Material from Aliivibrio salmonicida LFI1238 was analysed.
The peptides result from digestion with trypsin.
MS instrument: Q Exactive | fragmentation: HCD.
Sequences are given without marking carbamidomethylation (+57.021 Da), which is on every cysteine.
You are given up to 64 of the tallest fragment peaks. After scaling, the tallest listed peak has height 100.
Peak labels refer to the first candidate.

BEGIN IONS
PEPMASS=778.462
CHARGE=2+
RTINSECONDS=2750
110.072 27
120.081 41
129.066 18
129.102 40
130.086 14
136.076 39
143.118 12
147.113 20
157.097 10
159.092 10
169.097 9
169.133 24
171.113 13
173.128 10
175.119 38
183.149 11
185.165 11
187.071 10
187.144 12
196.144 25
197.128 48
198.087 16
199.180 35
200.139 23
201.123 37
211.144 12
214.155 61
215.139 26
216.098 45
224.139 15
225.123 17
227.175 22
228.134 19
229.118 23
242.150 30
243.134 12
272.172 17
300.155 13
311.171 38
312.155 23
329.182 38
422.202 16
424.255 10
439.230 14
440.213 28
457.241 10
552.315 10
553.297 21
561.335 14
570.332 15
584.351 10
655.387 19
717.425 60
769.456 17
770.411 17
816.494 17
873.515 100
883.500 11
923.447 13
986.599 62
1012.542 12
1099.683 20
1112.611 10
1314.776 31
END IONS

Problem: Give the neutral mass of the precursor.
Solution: A neutral mass of 1554.909 Da follows from (m/z − 1.00728) × 2.

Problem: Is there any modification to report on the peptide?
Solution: No.

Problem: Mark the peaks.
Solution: 175.119 y(1) | 561.335 y(5) | 717.425 y(7) | 816.494 y(8) | 873.515 y(9) | 986.599 y(10) | 1099.683 y(11) | 1314.776 y(13) | 242.150 b(2) | 329.182 b(3) | 457.241 b(4) | 224.139 b(2)-H2O | 225.123 b(2)-NH3 | 311.171 b(3)-H2O | 312.155 b(3)-NH3 | 439.230 b(4)-H2O | 440.213 b(4)-NH3 | 552.315 b(5)-H2O | 553.297 b(5)-NH3 | 214.155 a(2) | 769.456 precursor-H2O^2 | 129.102 int(GV-CO) | 143.118 int(LG-CO) | 157.097 int(GV) | 171.113 int(LG) | 173.128 int(IS-CO) | 187.144 int(TI-CO) | 197.128 int(TI-H2O) | 198.087 int(SQ-H2O) | 199.180 int(LL-CO) | 201.123 int(IS) | 215.139 int(TI) | 216.098 int(SQ) | 227.175 int(LL) | 228.134 int(GVA)

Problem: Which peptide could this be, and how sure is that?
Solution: QISQLLGVGVATITR (confidence 0.99)

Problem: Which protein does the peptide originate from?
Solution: Trp operon repressor homolog (trpR, B6EGC9), residues 61 to 75.

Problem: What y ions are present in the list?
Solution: y1, y5, y7, y8, y9, y10, y11 and y13.

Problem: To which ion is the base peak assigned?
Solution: m/z 873.515 represents y(9), namely the last 9 residues (GVGVATITR), charge 1+.